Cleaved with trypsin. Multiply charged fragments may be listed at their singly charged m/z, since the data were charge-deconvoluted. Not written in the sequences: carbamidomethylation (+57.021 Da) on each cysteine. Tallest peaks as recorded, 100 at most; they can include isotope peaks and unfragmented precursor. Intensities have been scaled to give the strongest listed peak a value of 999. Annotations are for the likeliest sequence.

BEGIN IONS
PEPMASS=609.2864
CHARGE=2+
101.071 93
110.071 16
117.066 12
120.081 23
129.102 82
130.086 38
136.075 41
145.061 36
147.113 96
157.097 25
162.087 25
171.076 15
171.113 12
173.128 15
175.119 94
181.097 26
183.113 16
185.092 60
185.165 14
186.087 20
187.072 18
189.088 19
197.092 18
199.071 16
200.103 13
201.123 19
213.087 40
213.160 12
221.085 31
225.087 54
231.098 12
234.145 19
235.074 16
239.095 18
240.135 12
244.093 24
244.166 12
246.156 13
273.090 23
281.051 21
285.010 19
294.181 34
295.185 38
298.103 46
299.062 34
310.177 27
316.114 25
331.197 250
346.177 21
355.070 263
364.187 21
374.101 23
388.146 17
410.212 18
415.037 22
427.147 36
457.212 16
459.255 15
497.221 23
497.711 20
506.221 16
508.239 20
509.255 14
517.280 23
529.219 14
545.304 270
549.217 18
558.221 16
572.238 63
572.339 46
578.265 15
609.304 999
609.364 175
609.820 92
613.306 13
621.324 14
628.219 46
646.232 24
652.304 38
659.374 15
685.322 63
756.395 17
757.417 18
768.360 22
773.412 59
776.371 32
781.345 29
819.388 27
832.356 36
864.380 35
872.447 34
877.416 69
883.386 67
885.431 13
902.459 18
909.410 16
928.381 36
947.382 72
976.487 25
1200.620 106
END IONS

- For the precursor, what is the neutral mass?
  Using (m/z − 1.00728) × 2, the mass is 1216.558 Da.

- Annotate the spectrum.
  y1 +K at 147.113, y2 +S at 234.145, y3 +P at 331.197, y4 +Q at 459.255, y5 +L at 572.339, y6 +S at 659.374, y7 +N at 773.412, y8 +E at 902.459, b3 +[+42.0106]-GDT at 316.114, b6 +ENS at 646.232, y1-H2O at 129.102, y1-NH3 at 130.086, y7-NH3 at 756.395, y8-NH3 at 885.431, b3-H2O at 298.103, b4-H2O at 427.147, b6-H2O at 628.219, a2 at 187.072, immonium Q at 101.071

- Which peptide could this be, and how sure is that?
  [+42.0106]-GDTENSLQPSK (almost certain, 99%)

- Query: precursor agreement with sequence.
  Error in ppm: +0.9 (calculated m/z 609.2859).

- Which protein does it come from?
  Ran-specific GTPase-activating protein 2-like (LOC104242227, A0A1U7XU64, Nicotiana sylvestris), residues 2 to 12 (not unique: other genes encoding it, 4).

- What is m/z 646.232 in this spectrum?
  The ion observed at m/z 646.232 is b6. It represents the first 6 residues (GDTENS), charge 1+.